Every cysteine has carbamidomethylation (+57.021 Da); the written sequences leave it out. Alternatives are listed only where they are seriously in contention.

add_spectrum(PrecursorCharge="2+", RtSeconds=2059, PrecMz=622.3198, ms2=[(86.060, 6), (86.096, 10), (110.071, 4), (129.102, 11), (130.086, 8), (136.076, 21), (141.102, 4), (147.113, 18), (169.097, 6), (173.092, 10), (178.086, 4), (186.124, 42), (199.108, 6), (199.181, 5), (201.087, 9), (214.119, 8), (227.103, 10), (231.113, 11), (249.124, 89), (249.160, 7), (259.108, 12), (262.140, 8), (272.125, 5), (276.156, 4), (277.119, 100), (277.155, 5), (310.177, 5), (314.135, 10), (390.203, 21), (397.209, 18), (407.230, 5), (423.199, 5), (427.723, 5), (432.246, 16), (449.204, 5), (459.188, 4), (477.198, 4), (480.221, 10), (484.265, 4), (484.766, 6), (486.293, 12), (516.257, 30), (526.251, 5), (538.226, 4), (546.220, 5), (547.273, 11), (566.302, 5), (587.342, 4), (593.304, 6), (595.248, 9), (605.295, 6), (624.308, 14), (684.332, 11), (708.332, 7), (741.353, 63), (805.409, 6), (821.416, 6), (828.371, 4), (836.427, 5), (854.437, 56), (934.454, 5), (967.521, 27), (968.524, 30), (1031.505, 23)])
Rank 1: (ac)-AYIIGHDGLDK (prob. 80%)
Fragment assignments:
y1 147.113
y2 262.140
y4 432.246
y5 547.273
y6 684.332
y7 741.353
y8 854.437
y8++ 427.723
y9 967.521
y9++ 484.265
b2 277.119
b3 390.203
y1-H2O 129.102
y1-NH3 130.086
y8-H2O 836.427
b2-H2O 259.108
a1 86.060
a2 249.124
internal YI-CO 249.160
internal YI 277.155
internal IGHD 423.199
Imm-L/I 86.096
Imm-H 110.071
Imm-Y 136.076
y9 isotope 968.524

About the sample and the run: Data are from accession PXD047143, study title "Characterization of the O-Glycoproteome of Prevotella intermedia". The sample comes from Prevotella intermedia ATCC 25611 = DSM 20706. Recorded for this sample: strain: ATCC 25611. Proteolysis was carried out with trypsin. MS used: Orbitrap Fusion Lumos.